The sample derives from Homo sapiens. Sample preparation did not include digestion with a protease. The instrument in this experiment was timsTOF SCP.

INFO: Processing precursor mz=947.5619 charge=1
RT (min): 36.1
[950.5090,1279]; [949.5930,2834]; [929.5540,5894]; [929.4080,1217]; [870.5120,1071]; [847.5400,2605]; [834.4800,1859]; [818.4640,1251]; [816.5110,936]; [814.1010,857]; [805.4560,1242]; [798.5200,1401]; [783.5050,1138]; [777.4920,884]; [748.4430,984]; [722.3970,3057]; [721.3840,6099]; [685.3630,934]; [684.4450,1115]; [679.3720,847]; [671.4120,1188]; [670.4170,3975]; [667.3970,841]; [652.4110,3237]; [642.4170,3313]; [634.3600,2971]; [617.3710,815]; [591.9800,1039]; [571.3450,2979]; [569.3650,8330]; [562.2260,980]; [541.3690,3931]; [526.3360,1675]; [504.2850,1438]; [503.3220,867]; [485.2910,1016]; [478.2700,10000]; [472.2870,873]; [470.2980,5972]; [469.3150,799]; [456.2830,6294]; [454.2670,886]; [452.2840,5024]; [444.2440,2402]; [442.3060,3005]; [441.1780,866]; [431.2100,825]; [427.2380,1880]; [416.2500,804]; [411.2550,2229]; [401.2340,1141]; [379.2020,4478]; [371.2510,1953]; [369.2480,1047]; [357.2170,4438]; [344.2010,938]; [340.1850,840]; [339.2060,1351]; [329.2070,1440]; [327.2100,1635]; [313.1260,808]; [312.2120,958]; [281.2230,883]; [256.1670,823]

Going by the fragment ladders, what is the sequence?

At charge 1+, a precursor m/z of 947.5619 gives a neutral mass of 946.555 Da.

y ladder, read from the C-terminal end, beginning with water plus a proton (19.018):
y 379.2020: +360.1842 = an unresolved gap
y 478.2700: +99.0680 = V
y 634.3600: +156.0900 = a gap consistent with R, or G + V
y 721.3840: +87.0240 = S
y 834.4800: +113.0960 = L/I
Interval from the last y ion to the full peptide (MH+): 113.08 = L/I

b fragments, read from the N-terminus, starting with one proton (1.007):
b 470.2980: +469.2907 = an unresolved gap
b 569.3650: +99.0670 = V
b 670.4170: +101.0520 = T
b 798.5200: +128.1030 = K
Delta mass, final b ion to full peptide (MH+ minus water): 131.03 = M

What the steps support is LLS<gap 156.0900>VTKM; they leave the rest open. L = Leu or Ile.

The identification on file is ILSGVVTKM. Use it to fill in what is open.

- GV: calculated 156.090, observed 156.0900
The peptide's calculated mass is 946.552 Da.

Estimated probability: 99%
Fragment annotation:
* 256.1670 = int. GVV
* 357.2170 = int. LSGV
* 379.2020 = y3
* 442.3060 = a5
* 452.2840 = b5-18
* 470.2980 = b5
* 478.2700 = y4
* 541.3690 = a6
* 569.3650 = b6
* 634.3600 = y6
* 642.4170 = a7
* 652.4110 = b7-18
* 670.4170 = b7
* 671.4120 = b7 M+1
* 721.3840 = y7
* 722.3970 = y7 M+1
* 798.5200 = b8
* 834.4800 = y8
* 929.5540 = p-18